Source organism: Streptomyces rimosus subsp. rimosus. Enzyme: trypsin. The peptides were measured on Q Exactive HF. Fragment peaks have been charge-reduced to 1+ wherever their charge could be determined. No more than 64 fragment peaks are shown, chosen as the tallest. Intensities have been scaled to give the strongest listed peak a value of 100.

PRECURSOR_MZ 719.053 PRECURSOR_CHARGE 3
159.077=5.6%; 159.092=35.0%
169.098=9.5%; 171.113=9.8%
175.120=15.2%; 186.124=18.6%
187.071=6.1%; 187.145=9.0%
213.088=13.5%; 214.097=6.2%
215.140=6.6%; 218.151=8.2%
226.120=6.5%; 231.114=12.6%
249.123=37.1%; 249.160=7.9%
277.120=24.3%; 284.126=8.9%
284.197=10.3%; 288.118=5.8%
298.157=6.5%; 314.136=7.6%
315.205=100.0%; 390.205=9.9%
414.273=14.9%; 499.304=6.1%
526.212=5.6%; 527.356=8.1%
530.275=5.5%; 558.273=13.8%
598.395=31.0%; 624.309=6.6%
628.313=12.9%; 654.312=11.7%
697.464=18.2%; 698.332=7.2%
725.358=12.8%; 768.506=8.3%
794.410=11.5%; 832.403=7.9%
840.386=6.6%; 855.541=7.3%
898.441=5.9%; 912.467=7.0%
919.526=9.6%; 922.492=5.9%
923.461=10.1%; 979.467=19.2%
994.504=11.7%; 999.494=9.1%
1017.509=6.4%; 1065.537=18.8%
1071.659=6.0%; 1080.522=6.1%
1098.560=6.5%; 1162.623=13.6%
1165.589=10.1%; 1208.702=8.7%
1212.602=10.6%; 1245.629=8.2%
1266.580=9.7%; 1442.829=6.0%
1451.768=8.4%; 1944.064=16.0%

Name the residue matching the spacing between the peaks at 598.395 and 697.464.
The observed gap, 99.069, agrees with the residue mass of valine (V), 99.068.

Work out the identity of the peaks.
| m/z | ion |
|---|---|
| 159.08 | internal-AS |
| 159.09 | Imm-W |
| 169.10 | internal-PA |
| 171.11 | internal-AV |
| 187.07 | internal-DA |
| 213.09 | internal-PD |
| 218.15 | y2+ |
| 249.12 | a2+ |
| 277.12 | b2+ |
| 284.13 | internal-PDA |
| 284.20 | internal-VAL |
| 314.14 | internal-PES |
| 315.21 | y3+ |
| 390.21 | b3+ |
| 414.27 | y4+ |
| 527.36 | y5+ |
| 558.27 | b4-H2O+ |
| 598.40 | y6+ |
| 697.46 | y7+ |
| 768.51 | y8+ |
| 855.54 | y9+ |
| 912.47 | b7-H2O+ |
| 999.49 | b8-H2O+ |
| 1017.51 | b8+ |

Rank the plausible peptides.
EFLWKPESPDASAVALVPAK
Confidence: firm, 99%

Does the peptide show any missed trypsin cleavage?
No, none.

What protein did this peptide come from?
Beta sliding clamp (dnaN, A0ABY3Z4D5), residues 178 to 197.

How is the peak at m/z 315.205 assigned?
The ion observed at m/z 315.205 is y3+. It represents the last 3 residues (PAK), charge 1+.